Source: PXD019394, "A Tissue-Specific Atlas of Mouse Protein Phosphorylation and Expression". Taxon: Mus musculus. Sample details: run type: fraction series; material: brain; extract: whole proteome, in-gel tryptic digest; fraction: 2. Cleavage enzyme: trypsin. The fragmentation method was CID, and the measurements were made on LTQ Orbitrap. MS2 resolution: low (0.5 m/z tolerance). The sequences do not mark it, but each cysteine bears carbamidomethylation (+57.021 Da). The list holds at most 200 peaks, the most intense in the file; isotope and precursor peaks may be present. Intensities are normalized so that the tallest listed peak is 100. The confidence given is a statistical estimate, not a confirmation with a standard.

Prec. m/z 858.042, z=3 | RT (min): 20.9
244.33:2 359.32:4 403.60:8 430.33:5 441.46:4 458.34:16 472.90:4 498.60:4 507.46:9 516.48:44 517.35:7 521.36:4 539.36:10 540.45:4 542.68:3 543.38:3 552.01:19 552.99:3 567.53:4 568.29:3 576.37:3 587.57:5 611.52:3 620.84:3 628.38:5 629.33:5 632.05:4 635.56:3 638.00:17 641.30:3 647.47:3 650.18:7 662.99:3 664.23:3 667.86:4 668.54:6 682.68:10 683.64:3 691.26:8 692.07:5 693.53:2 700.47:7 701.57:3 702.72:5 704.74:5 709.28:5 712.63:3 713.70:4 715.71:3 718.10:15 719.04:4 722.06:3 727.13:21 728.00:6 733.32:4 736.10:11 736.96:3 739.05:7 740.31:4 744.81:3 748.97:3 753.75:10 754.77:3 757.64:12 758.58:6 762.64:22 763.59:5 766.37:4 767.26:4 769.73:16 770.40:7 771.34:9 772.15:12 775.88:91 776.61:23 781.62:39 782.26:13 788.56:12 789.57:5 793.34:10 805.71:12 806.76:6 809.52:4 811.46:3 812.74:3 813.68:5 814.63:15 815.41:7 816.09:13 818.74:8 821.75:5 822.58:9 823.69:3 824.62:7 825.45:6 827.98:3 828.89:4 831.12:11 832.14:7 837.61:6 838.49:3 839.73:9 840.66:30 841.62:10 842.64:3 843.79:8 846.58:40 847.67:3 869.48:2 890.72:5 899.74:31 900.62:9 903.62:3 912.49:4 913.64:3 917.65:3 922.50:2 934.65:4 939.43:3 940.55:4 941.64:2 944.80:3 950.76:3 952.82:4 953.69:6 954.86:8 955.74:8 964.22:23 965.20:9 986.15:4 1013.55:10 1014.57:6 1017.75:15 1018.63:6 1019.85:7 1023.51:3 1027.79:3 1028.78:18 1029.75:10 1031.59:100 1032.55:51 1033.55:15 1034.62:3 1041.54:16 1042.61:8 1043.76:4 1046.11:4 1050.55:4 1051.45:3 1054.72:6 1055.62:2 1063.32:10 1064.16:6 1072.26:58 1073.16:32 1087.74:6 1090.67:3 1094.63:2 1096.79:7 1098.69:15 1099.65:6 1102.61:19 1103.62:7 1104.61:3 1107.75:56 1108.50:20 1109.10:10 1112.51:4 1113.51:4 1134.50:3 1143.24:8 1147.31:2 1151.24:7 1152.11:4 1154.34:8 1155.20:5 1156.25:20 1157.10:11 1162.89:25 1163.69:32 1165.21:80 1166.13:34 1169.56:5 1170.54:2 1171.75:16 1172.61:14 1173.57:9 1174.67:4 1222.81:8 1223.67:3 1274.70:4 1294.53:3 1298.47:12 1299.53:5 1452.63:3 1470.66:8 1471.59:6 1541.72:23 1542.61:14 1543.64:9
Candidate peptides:
1) TEQASEEHEQETAAPEHEGTHPK - 99%
Chemical formula: C105H158N32O44
Explained intensity: 40%
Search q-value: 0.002
Species: Mus musculus
Measured neutral mass: 2571.104 Da
Order taken from the database: T1-E2, T12-A13, P15-E16, G19-H21, P22-K23
Ions assigned: 244.33 [y2], 539.36 [y5], 668.54 [y6], 805.71 [y7], 1031.59 [y9], 516.48 [y9^2+], 1102.61 [y10], 552.01 [y10^2+], 1274.70 [y12], 638.00 [y12^2+], 831.12 [y15^2+], 899.74 [y16^2+], 964.22 [y17^2+], 1028.78 [y18^2+], 1072.26 [y19^2+], 1107.75 [y20^2+], 1171.75 [y21^2+], 781.62 [y21^3+], 359.32 [b3], 430.33 [b4], 912.49 [b8], 1041.54 [b9], 1169.56 [b10], 1298.47 [b11], 1470.66 [b13], 736.10 [b13^2+], 1541.72 [b14], 771.34 [b14^2+], 1017.75 [b18^2+], 1165.21 [b21^2+], 1156.25 [b21-H2O^2+], 1013.55 [y9-H2O or a9], 540.45 [y5 isotope], 806.76 [y7 isotope], 913.64 [b8 isotope], 1032.55 [y9 isotope], 1042.61 [b9 isotope], 1103.62 [y10 isotope], 1170.54 [b10 isotope], 1299.53 [b11 isotope], 1471.59 [b13 isotope], 1542.61 [b14 isotope]